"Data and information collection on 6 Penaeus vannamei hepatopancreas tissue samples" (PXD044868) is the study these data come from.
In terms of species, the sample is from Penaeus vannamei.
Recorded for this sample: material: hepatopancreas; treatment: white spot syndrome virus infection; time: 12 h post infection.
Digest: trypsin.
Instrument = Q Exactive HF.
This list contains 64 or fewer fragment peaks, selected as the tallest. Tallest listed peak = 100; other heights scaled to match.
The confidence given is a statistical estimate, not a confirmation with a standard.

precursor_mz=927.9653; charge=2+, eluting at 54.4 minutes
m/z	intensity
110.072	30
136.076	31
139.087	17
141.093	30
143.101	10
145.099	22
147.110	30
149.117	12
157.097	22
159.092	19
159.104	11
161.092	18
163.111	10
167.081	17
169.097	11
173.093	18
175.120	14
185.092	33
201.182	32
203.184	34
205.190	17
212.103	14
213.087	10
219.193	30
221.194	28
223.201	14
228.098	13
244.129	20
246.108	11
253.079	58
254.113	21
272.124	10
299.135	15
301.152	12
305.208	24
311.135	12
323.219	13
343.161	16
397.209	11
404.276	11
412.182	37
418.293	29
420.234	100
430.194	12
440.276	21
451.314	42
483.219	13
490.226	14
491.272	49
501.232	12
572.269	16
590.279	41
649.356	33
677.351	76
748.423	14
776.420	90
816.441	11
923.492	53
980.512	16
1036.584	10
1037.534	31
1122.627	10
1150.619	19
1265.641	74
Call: (+304.21)-DAWVFGGLDPSSGTAA, probability 0.99
PTMs: an iTRAQ 8-plex tag on the N-terminus; Theoretical neutral mass: 1853.9102 Da; Precursor mass error: +3.1 ppm; Intensity explained: 55%; Bond coverage: 10 of 15; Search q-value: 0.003; From protein: glutamate carboxypeptidase II (C7M84_003149, A0A423TNU3); Residues: 383-398; Species: Penaeus vannamei; Measured neutral mass: 1853.916 Da; Peptide ends: one end was not made by the enzyme
Assignments:
157.097 int PS-CO
159.092 W immonium
161.092 y2
167.081 int PS-H2O
173.093 int TA
185.092 int PS
213.087 int DP
228.098 int SGT-H2O
244.129 y3-H2O
246.108 int SGT
254.113 int PSS-H2O
272.124 int PSS
301.152 y4-H2O
343.161 int GGLD
420.234 b1
430.194 int PSSGT
491.272 b2
501.232 int PSSGTA
572.269 y7-H2O
590.279 y7
649.356 a3
677.351 b3
748.423 a4
776.420 b4
923.492 b5
980.512 b6
1037.534 b7
1122.627 a8
1150.619 b8
1265.641 b9